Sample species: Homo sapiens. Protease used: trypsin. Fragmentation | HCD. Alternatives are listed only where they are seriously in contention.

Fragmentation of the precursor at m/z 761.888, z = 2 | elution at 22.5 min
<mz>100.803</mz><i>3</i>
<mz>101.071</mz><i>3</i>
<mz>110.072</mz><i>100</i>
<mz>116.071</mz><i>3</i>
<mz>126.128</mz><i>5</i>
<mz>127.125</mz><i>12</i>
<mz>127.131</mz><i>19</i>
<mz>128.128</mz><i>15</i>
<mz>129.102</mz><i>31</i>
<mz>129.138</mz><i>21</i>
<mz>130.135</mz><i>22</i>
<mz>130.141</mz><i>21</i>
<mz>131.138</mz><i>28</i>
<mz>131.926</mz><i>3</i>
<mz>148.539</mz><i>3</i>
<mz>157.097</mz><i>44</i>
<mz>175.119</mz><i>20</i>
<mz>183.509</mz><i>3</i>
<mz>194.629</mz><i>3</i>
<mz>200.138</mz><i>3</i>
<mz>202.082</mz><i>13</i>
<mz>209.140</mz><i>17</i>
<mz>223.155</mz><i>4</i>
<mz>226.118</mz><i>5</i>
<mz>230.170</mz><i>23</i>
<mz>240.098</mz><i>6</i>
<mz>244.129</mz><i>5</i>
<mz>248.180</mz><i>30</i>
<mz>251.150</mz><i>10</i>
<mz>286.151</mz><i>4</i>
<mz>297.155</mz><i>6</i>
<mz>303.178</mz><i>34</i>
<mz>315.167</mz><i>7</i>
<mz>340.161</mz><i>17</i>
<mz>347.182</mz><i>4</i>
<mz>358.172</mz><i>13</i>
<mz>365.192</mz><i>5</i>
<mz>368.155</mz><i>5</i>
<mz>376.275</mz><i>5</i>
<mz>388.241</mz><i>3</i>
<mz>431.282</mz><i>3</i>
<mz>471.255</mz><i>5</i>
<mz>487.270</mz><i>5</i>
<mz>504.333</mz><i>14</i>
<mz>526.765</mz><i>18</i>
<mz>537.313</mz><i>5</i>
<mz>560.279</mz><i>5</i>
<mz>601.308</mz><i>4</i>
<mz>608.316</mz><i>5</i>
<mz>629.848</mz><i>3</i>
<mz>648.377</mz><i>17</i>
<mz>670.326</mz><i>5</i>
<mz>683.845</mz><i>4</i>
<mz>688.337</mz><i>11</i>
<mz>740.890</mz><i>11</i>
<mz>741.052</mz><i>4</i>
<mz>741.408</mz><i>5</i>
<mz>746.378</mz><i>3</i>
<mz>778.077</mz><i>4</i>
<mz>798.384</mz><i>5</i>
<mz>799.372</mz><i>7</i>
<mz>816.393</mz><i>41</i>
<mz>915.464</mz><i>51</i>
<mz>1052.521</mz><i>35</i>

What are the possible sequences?
[Carbamyl]-LSNLHVQQQEQR
Match probability: 99%

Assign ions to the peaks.
* 101.07 = imm(Q)
* 110.07 = imm(H)
* 129.10 = a1
* 157.10 = b1
* 175.12 = y1
* 202.08 = int SN
* 223.16 = int LH-CO
* 226.12 = b2-H2O
* 244.13 = b2
* 251.15 = int LH
* 286.15 = y2-NH3
* 297.16 = int SNL-H2O
* 303.18 = y2
* 315.17 = int SNL
* 340.16 = b3-H2O
* 358.17 = b3
* 365.19 = int NLH
* 471.26 = b4
* 526.77 = y8++
* 560.28 = y4
* 608.32 = b5
* 670.33 = y5-H2O
* 683.85 = y11++
* 688.34 = y5
* 798.38 = y6-H2O
* 799.37 = y6-NH3
* 816.39 = y6
* 915.46 = y7
* 1052.52 = y8

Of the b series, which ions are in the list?
b1, b2, b3, b4 and b5.

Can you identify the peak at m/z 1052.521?
The signal at m/z 1052.521 is annotated y8: the last 8 residues (HVQQQEQR), charge 1+.

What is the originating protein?
Rho guanine nucleotide exchange factor 40 (ARHGEF40, Q8TER5), residues 772 to 783.